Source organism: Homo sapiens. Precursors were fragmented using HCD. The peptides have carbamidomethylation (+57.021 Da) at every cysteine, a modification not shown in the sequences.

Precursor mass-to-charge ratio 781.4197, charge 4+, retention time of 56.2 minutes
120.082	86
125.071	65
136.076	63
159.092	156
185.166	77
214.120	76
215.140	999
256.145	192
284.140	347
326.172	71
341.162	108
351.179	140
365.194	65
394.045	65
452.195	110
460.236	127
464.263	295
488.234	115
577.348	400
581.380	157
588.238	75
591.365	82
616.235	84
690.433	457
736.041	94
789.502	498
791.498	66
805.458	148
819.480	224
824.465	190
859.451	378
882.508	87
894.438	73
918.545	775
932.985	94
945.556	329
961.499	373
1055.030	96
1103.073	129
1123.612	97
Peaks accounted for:
| m/z | ion |
|---|---|
| 120.082 | immonium F |
| 159.092 | immonium W |
| 214.120 | b2 |
| 215.140 | y2 |
| 256.145 | PW-CO internal |
| 284.140 | PW internal |
| 326.172 | VEP internal |
| 341.162 | PWG internal |
| 351.179 | b3 |
| 365.194 | NHL internal |
| 464.263 | b4 |
| 488.234 | PWGF internal |
| 577.348 | b5 |
| 581.380 | y5 |
| 690.433 | b6 |
| 789.502 | b7 |
| 824.465 | y7 |
| 859.451 | y15++ |
| 918.545 | b8 |
| 932.985 | y16++ |
| 961.499 | y17++ |
| 1103.073 | y19++ |
| 1123.612 | y10 |
Best hit: VNHLILVEPWGFPERPDLADQDRPIPV, 0.99
Chemical formula: C144H220N38O40; Calculated mass: 3121.6349 Da; Mass error: +4.7 ppm; Bonds covered: 14 of 26; Precursor neutral mass: 3121.650 Da